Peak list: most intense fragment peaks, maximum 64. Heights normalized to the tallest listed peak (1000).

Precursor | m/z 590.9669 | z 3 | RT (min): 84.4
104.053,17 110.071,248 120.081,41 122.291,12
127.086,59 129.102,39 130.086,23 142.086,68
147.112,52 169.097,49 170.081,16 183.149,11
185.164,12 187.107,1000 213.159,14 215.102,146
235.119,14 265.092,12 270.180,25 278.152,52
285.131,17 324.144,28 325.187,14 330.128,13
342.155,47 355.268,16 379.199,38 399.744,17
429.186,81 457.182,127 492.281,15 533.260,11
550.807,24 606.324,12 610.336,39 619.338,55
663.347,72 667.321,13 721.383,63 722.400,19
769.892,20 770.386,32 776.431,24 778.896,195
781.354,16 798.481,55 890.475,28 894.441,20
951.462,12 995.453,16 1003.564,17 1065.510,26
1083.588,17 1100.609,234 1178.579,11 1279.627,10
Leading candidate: DVDGFHPLNIGNLTMK, firm, 99%
Molecular formula: C78H123N21O24S; Calculated mass: 1769.8771 Da; Precursor mass error: +1.0 ppm; Cleavages seen: 13 of 15; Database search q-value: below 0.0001; Neutral mass: 1769.879 Da
Fragment ions: Imm-M at 104.05, Imm-H at 110.07, Imm-F at 120.08, y1-H2O+ at 129.10, y1-NH3+ at 130.09, y1+ at 147.11, a2+ at 187.11, b2+ at 215.10, internal-HP at 235.12, y2+ at 278.15, internal-PLN at 325.19, b3+ at 330.13, internal-GFH at 342.16, y3+ at 379.20, internal-DGFH at 457.18, y4+ at 492.28, y10++ at 550.81, y5+ at 606.32, y11-H2O++ at 610.34, y11++ at 619.34, y6+ at 663.35, y13++ at 721.38, y14-H2O++ at 769.89, y14-NH3++ at 770.39, y7+ at 776.43, y14++ at 778.90, y8+ at 890.48, b9+ at 995.45, y9+ at 1003.56, y10-NH3+ at 1083.59, y10+ at 1100.61

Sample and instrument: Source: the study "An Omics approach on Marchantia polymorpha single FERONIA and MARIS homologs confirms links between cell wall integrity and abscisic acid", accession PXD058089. Biological source: Marchantia polymorpha. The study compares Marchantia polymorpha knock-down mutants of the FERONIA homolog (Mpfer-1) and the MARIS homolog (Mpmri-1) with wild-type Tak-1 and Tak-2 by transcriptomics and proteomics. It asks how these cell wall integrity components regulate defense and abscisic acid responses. Conditions of this sample: run type: fraction series; material: thallus with rhizoids; pooled conditions: Tak-1, Tak-2, Mpfer-1, Mpmri-1; extract: strong cation exchange fractionation; fraction: SCX fraction 8. The enzyme used for digestion was trypsin. Run on Q Exactive Plus, fragmented with HCD.